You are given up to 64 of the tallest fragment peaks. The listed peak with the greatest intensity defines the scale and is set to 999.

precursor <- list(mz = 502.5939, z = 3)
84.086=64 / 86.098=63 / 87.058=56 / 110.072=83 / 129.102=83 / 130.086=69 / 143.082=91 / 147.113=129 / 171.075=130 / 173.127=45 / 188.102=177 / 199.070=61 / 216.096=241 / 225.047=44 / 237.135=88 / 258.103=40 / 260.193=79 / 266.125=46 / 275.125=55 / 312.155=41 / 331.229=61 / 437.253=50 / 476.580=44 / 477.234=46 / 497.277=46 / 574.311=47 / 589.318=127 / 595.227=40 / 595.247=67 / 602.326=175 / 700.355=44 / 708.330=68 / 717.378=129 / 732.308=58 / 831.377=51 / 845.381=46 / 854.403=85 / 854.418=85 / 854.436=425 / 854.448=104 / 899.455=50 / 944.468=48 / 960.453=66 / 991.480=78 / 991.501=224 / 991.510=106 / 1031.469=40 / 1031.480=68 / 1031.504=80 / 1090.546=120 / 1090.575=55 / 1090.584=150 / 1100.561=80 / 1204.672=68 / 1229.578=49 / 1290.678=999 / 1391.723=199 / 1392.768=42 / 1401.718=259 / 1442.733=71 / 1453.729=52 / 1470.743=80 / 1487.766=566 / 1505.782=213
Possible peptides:
- NTSIVHHQEEALK (confident)
PTMs: none
Theoretical neutral mass: 1504.7634 Da
Share of listed intensity explained: 53%
Backbone bonds with an ion: 11 of 12
Protein: Phosphoribosylamine--glycine ligase (purD, Q9ZK07)
Precursor neutral mass: 1504.760 Da
Ion assignments: imm(L/I) 86.098, imm(H) 110.072, y1-H2O+ 129.102, y1-NH3+ 130.086, y1+ 147.113, a2+ 188.102, b2-NH3+ 199.070, b2+ 216.096, int VH 237.135, y2+ 260.193, int HQ 266.125, int HH 275.125, y3+ 331.229, int SIVH 437.253, b5-H2O+ 497.277, y5+ 589.318, y10++ 602.326, y6-NH3+ 700.355, y6+ 717.378, y7+ 854.436, b8-H2O+ 899.455, y8+ 991.501, y9+ 1090.575, b11-NH3+ 1229.578, y11+ 1290.678, y12+ 1391.723

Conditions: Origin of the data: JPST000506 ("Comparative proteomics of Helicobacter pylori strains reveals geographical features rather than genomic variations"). The proteins underwent trypsin digestion.